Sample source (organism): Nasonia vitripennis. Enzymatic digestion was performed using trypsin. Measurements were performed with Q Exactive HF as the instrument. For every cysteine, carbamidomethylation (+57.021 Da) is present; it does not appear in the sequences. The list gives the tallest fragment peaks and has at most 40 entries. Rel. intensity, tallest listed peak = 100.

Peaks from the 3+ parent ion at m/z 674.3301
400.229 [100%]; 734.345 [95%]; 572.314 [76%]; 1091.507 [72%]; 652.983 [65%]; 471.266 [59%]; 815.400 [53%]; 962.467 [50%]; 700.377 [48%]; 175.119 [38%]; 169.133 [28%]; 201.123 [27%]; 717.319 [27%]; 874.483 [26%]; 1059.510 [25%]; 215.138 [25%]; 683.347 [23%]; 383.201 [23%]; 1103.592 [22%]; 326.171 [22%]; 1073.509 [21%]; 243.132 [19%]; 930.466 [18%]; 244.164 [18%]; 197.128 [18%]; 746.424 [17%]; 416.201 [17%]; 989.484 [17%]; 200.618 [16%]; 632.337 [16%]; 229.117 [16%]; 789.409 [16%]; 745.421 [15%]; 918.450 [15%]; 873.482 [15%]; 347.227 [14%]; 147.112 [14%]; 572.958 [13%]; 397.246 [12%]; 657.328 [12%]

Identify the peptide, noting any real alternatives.
VKNDYNPVEFDQTAPGAR
Chance of being right: 99%

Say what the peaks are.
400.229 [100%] y(4); 734.345 [95%] b(6); 572.314 [76%] y(6); 1091.507 [72%] y(10); 652.983 [65%] ?; 471.266 [59%] y(5); 815.400 [53%] y(8); 962.467 [50%] y(9); 700.377 [48%] y(7); 175.119 [38%] y(1); 169.133 [28%] int(PV-CO); 201.123 [27%] int(VE-CO); 717.319 [27%] b(6)-NH3; 874.483 [26%] ?; 1059.510 [25%] b(9); 215.138 [25%] ?; 683.347 [23%] y(7)-NH3; 383.201 [23%] y(4)-NH3; 1103.592 [22%] ?; 326.171 [22%] int(PVE); 1073.509 [21%] ?; 243.132 [19%] ?; 930.466 [18%] b(8); 244.164 [18%] ?; 197.128 [18%] int(PV); 746.424 [17%] ?; 416.201 [17%] b(7)++; 989.484 [17%] ?; 200.618 [16%] y(4)++; 632.337 [16%] ?; 229.117 [16%] int(VE); 789.409 [16%] ?; 745.421 [15%] ?; 918.450 [15%] ?; 873.482 [15%] ?; 347.227 [14%] ?; 147.112 [14%] ?; 572.958 [13%] ?; 397.246 [12%] ?; 657.328 [12%] ?

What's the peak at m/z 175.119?
The signal at m/z 175.119 is annotated y(1): the last residue (R), charge 1+.

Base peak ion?
It is y(4) at m/z 400.229: the last 4 residues (PGAR), charge 1+.